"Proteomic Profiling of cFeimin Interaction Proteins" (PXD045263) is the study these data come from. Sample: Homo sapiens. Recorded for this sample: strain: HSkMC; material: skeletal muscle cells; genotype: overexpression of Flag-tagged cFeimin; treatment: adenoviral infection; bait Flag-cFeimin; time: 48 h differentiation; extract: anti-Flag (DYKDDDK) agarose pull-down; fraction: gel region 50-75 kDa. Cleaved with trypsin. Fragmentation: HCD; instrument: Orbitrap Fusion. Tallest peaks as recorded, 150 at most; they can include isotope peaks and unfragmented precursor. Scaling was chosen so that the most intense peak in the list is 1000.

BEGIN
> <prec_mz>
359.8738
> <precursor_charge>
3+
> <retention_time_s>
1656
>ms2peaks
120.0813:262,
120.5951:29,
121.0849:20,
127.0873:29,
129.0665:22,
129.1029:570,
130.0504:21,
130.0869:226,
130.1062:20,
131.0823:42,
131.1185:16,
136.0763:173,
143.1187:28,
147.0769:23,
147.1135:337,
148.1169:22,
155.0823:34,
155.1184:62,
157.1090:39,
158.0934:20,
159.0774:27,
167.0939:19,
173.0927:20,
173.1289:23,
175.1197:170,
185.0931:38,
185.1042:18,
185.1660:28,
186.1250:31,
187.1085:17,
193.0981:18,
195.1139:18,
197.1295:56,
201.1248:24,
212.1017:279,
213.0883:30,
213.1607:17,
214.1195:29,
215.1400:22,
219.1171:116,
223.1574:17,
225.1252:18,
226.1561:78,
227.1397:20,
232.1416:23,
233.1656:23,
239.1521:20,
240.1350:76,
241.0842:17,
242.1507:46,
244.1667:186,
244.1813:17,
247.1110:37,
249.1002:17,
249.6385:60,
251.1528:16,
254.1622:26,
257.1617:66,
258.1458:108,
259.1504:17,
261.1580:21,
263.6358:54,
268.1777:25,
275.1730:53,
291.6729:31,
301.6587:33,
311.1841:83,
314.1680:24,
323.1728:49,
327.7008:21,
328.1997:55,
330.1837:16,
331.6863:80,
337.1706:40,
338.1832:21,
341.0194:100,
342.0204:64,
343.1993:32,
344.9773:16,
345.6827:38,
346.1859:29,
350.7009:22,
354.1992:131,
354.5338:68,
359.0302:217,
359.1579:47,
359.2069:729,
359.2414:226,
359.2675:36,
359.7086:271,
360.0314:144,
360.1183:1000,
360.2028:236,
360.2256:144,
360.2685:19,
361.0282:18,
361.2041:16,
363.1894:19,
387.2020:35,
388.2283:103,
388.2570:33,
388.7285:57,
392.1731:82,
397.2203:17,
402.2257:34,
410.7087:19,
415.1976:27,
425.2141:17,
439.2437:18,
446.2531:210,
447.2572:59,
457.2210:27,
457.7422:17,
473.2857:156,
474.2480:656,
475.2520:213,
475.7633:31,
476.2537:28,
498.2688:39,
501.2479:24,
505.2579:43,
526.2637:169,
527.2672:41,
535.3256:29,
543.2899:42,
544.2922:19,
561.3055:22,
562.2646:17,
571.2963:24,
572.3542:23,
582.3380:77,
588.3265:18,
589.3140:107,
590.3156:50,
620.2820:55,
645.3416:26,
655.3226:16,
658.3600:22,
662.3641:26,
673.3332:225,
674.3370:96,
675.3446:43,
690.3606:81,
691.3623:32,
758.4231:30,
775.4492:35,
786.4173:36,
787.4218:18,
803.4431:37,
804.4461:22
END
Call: KREEFIQK
P(correct): 0.98
Mods: none; Calculated mass: 1076.5978 Da; Precursor mass error: +1.6 ppm; Share of listed intensity explained: 28%; Backbone bonds with an ion: 4 of 7; Protein match: Signal recognition particle receptor subunit alpha (SRPRA, P08240); Species: Homo sapiens; Neutral mass: 1076.600 Da
Fragment annotation: 120.0813 imm F, 121.0849 imm F iso1, 129.1029 y1-H2O+, 130.0869 y1-NH3+, 130.1062 y1-H2O+ iso1, 147.1135 y1+, 148.1169 y1+ iso1, 257.1617 y2-H2O+, 258.1458 y2-NH3+, 259.1504 y2-NH3+ iso1, 263.6358 b4-NH3++, 268.1777 b2-NH3+, 275.1730 y2+, 337.1706 b5-NH3++, 345.6827 b5++, 346.1859 b5++ iso1, 354.1992 prec-NH3+++, 354.5338 prec-NH3+++ iso1, 388.2570 y3+, 397.2203 b3-NH3+, 402.2257 b6++, 415.1976 int REE, 457.7422 b7-NH3++, 526.2637 b4-NH3+, 527.2672 b4-NH3+ iso1, 535.3256 y4+, 543.2899 b4+, 544.2922 b4+ iso1, 562.2646 int REEF, 662.3641 a5+, 673.3332 b5-NH3+, 674.3370 b5-NH3+ iso1, 675.3446 b5-NH3+ iso2, 690.3606 b5+, 691.3623 b5+ iso1, 775.4492 a6+, 786.4173 b6-NH3+, 787.4218 b6-NH3+ iso1, 803.4431 b6+, 804.4461 b6+ iso1